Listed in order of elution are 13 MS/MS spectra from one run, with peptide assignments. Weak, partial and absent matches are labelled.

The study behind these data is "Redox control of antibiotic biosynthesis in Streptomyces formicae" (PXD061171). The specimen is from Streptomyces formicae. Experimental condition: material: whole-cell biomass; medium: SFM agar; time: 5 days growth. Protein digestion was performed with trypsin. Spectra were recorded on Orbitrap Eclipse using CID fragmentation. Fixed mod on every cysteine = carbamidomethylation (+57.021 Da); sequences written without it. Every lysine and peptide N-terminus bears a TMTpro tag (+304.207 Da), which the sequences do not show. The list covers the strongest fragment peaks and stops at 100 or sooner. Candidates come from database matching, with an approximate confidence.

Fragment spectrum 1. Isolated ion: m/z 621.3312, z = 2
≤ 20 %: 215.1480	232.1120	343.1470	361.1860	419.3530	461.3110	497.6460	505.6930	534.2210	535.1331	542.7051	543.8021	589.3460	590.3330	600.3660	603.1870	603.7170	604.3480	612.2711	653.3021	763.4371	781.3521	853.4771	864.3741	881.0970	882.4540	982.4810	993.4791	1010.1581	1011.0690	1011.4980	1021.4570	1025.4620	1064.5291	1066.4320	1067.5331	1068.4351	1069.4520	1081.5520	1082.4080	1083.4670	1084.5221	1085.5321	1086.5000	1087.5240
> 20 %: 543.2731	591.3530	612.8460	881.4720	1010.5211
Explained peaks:
361.1860: y3
653.3021: y5
781.3521: y6
461.3110: b1
881.4720: b4
1010.5211: b5
1067.5331: b6
993.4791: b5-NH3
853.4771: a4
Assignment: RQYEEGR
Assignment confidence: 99%
Not ruled out: none close

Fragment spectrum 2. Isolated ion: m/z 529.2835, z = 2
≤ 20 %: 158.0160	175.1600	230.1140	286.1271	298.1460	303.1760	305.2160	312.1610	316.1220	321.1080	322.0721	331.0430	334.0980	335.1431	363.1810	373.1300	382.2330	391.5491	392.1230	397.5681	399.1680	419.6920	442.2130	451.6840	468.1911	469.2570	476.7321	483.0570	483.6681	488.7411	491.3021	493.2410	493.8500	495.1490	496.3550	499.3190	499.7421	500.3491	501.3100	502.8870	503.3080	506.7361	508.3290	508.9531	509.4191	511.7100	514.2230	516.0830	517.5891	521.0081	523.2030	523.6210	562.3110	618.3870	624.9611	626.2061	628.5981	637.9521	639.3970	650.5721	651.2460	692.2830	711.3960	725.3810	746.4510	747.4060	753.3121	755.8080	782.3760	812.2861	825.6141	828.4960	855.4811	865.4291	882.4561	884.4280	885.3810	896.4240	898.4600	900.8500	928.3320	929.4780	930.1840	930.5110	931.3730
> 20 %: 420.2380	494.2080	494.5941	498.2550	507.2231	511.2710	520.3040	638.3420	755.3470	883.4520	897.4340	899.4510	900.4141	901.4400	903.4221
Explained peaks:
303.1760: y3
638.3420: y6
420.2380: b1
883.4520: b6
865.4291: b6-H2O
305.2160: intact tag
Assignment: DYTAAGR
Assignment confidence: 25%
Not ruled out: none close

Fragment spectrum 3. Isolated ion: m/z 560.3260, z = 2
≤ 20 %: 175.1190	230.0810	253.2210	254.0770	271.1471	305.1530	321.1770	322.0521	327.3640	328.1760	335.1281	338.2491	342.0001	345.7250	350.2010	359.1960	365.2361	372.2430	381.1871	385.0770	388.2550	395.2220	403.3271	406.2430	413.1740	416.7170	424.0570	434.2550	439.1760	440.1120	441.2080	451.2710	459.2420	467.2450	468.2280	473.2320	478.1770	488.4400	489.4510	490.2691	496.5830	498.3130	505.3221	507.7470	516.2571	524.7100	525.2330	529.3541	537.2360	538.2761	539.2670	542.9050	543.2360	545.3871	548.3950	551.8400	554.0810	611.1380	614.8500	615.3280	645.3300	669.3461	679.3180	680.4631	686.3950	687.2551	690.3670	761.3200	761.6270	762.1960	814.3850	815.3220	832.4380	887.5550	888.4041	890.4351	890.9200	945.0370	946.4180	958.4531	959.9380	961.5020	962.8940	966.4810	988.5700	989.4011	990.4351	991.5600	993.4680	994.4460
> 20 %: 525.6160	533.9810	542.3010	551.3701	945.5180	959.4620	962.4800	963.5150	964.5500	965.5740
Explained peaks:
175.1190: y1
686.3950: y7
434.2550: b1
690.3670: b4
832.4380: b6
945.5180: b7
271.1471: y5-NH3²⁺
669.3461: y7-NH3
406.2430: a1
Assignment: EAGQAAIR
Assignment confidence: 60%
Not ruled out: none close

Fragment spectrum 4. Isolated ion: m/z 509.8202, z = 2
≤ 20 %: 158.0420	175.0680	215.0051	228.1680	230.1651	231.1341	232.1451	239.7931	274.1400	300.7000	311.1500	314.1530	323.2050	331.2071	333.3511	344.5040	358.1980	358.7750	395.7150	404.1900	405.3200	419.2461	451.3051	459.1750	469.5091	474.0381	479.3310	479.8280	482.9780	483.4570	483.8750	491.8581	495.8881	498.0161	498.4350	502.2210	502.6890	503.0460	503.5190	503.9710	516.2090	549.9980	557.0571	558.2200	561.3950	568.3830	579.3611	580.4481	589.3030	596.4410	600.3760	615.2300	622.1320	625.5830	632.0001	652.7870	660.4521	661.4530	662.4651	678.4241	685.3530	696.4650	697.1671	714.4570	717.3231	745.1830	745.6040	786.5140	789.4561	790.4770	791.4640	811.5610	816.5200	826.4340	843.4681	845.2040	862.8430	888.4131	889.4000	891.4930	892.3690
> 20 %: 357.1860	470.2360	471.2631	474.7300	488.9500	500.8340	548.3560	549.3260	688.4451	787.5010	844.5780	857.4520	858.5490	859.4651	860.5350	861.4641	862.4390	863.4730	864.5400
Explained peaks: none
Assignment: unidentified

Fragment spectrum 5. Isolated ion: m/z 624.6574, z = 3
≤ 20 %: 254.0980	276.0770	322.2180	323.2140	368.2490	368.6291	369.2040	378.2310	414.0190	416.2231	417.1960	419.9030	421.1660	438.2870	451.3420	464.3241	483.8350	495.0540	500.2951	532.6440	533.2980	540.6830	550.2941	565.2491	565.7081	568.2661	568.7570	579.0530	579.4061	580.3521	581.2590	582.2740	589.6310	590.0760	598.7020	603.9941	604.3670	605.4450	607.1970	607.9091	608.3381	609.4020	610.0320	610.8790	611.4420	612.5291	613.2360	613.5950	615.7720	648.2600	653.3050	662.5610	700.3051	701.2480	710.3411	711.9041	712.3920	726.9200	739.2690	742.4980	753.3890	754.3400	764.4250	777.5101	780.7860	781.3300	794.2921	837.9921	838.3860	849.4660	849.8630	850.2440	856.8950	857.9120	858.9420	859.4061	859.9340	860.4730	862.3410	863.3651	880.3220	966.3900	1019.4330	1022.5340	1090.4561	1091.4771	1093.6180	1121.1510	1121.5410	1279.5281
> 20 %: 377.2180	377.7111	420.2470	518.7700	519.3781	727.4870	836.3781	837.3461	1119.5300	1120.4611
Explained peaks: none
Assignment: no confident match

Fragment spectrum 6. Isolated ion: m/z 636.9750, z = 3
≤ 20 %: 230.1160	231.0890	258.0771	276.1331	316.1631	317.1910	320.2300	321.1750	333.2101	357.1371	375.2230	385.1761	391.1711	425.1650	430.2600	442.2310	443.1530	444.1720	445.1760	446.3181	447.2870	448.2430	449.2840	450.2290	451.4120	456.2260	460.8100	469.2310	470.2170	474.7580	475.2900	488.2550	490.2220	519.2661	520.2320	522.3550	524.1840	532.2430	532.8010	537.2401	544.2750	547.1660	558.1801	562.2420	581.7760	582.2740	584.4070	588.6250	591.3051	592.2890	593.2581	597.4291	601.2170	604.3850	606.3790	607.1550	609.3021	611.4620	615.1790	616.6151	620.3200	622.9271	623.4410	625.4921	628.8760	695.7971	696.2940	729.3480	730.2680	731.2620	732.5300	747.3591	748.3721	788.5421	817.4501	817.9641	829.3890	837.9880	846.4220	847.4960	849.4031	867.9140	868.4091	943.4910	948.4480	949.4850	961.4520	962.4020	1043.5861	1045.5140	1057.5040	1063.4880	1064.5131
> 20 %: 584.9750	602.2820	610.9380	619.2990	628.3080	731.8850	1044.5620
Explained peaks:
519.2661: y5
747.3591: y7
846.4220: y8
961.4520: y9
849.4031: b5
948.4480: b6
1063.4880: b7
316.1631: y3-NH3
729.3480: y7-H2O
829.3890: y8-NH3
748.3721: y7 isotope
Assignment: QDEDGVDVDLADGTR
Assignment confidence: 90%
Not ruled out: none close

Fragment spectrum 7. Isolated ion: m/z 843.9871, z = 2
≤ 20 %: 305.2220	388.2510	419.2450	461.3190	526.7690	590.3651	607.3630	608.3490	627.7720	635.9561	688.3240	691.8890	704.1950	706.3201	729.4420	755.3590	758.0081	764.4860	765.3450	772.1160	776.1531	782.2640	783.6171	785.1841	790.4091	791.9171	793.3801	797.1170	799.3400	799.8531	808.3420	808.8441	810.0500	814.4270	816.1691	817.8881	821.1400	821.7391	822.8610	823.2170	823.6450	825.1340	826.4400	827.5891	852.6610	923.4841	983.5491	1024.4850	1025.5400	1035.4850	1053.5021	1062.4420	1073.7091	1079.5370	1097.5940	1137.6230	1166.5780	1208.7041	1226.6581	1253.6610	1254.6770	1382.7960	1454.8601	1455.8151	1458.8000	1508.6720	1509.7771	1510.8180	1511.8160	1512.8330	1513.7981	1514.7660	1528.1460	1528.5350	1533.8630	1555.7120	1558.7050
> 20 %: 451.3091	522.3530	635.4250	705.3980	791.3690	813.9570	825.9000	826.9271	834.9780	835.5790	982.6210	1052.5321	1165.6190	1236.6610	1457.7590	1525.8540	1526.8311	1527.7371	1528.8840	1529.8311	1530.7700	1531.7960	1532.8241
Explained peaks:
451.3091: y1
522.3530: y2
635.4250: y3
764.4860: y4
982.6210: y6
1097.5940: y7
1226.6581: y8
461.3190: b1
590.3651: b2
705.3980: b3
923.4841: b5
1052.5321: b6
526.7690: b6²⁺
1165.6190: b7
1236.6610: b8
1035.4850: b6-NH3
1137.6230: a7
834.9780: precursor-H2O²⁺
Assignment: REDFAEIAK
Assignment confidence: 99%
Not ruled out: none close

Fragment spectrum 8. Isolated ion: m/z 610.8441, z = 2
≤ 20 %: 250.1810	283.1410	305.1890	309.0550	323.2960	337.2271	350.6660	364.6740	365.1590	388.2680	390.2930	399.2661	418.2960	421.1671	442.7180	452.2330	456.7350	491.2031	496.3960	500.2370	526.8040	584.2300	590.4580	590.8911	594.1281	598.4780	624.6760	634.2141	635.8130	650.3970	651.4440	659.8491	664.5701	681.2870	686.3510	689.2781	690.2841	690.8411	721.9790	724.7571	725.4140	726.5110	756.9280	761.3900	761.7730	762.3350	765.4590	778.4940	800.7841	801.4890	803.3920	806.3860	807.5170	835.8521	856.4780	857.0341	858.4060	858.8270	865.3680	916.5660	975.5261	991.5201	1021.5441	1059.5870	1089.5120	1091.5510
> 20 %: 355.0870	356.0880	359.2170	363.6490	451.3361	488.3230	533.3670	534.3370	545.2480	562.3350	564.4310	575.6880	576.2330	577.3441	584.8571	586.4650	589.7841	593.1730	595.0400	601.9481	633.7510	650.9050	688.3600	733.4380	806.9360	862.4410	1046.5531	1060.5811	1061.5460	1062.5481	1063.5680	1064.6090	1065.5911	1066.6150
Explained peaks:
688.3600: y6
803.3920: y7
418.2960: b1
862.4410: b5
975.5261: b6
1046.5531: b7
Assignment: LDAEELAR
Assignment confidence: 90%
Not ruled out: none close

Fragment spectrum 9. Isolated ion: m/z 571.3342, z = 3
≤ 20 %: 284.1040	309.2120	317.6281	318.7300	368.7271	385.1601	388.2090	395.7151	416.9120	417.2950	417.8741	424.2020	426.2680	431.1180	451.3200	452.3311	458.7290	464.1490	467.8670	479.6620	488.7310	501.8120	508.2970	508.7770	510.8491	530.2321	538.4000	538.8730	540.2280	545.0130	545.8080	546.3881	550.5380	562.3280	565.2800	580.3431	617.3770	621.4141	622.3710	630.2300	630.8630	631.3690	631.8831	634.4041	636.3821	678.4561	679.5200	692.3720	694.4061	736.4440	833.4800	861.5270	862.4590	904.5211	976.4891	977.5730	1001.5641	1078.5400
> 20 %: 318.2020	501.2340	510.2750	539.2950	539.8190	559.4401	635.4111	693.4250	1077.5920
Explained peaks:
451.3200: y1
635.4111: y3
318.2020: y3²⁺
736.4440: y4
368.7271: y4²⁺
510.2750: y7²⁺
630.8630: y9²⁺
580.3431: b2
693.4250: b3
861.5270: b5
1077.5920: b7
617.3770: y3-H2O
309.2120: y3-H2O²⁺
833.4800: y5-H2O
904.5211: y6-H2O
1001.5641: y7-H2O
622.3710: y9-NH3²⁺
562.3280: b2-H2O
452.3311: y1 isotope
Assignment: FQIPADTPSK
Assignment confidence: 99%
Not ruled out: none close

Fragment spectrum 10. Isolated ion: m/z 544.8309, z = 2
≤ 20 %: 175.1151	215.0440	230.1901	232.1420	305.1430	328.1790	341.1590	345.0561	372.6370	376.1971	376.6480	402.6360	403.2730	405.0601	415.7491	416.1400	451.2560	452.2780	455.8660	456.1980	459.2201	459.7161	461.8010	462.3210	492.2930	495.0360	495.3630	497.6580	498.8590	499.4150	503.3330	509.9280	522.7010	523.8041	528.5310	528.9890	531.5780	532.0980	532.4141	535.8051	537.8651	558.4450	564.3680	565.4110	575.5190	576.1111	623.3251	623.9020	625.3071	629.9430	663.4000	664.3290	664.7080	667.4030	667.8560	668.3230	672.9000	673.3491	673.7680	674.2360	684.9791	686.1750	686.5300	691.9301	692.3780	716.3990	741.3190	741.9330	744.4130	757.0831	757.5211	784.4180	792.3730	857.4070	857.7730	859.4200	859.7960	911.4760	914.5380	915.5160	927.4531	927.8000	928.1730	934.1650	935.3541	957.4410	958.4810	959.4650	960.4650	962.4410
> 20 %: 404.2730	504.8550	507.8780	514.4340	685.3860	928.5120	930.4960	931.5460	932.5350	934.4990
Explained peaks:
175.1151: y1
232.1420: y2
685.3860: y6
404.2730: b1
744.4130: b4
914.5380: b6
668.3230: y6-NH3
535.8051: precursor-H2O²⁺
341.1590: int PGW
Assignment: VPGWLGR
Assignment confidence: 95%
Not ruled out: none close

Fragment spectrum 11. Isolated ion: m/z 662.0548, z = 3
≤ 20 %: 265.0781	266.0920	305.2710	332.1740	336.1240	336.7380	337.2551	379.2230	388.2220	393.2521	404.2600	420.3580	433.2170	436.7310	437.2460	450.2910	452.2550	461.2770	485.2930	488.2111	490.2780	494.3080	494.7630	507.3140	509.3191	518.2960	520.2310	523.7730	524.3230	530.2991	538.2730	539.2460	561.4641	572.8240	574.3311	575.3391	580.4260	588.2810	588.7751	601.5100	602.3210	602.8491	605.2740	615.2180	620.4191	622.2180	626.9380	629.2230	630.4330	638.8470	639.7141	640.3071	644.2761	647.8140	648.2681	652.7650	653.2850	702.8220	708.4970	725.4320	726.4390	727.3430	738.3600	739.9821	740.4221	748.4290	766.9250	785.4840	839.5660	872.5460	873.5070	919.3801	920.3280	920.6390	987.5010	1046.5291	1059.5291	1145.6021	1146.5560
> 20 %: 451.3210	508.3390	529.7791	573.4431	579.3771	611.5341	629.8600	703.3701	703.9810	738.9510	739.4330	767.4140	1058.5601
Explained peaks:
451.3210: y1
508.3390: y2
579.3771: y3
726.4390: y4
1046.5291: b7
1145.6021: b8
461.2770: y6-NH3²⁺
738.9510: y12-NH3²⁺
Assignment: WAGQDIAVLFAGK
Assignment confidence: 99%
Not ruled out: none close

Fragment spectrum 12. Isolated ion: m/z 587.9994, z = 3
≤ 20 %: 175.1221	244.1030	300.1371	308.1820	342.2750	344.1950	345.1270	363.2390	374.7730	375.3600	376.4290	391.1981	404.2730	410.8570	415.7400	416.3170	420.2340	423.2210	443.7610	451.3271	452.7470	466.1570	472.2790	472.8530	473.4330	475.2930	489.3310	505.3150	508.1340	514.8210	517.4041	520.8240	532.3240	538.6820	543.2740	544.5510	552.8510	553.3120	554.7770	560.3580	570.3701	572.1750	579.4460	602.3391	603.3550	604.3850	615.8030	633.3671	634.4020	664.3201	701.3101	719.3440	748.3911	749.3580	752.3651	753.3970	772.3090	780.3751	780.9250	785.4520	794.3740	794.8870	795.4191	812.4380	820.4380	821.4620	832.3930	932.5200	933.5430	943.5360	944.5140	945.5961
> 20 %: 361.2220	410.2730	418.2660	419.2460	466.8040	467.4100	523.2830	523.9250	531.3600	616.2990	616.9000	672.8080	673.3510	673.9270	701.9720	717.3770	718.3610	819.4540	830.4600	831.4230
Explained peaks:
175.1221: y1
602.3391: y5
717.3770: y6
830.4600: y7
415.7400: y7²⁺
943.5360: y8
472.2790: y8²⁺
404.2730: b1
505.3150: b2
633.3671: b3
748.3911: b4
819.4540: b5
932.5200: b6
812.4380: y7-H2O
Assignment: VTQDAILDALGWR
Assignment confidence: 90%
Not ruled out: none close

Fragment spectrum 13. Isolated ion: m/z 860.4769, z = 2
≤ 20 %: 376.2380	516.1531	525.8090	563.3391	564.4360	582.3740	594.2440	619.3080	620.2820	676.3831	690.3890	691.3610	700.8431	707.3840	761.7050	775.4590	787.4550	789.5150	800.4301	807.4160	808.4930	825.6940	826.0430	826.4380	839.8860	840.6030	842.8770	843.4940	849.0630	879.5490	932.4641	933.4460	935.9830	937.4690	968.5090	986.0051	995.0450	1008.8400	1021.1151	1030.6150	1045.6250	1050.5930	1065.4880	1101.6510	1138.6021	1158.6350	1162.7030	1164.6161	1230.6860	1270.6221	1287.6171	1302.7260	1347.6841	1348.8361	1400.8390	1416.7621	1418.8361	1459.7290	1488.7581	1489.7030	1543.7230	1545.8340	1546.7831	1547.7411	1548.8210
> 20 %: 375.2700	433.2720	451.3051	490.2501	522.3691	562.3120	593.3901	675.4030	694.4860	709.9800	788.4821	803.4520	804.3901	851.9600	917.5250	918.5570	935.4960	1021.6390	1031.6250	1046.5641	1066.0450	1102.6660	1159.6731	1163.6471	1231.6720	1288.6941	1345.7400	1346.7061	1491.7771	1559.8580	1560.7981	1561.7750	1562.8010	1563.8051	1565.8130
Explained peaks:
490.2501: y4
619.3080: y5
932.4641: y8
1158.6350: y10
433.2720: b1
562.3120: b2
675.4030: b3
788.4821: b4
917.5250: b5
1030.6150: b6
1101.6510: b7
1230.6860: b8
1345.7400: b9
1545.8340: b11
1270.6221: y11-NH3
851.9600: precursor-NH3²⁺
1031.6250: b6 isotope
Assignment: QEILELAEDLSR
Assignment confidence: 99%
Not ruled out: none close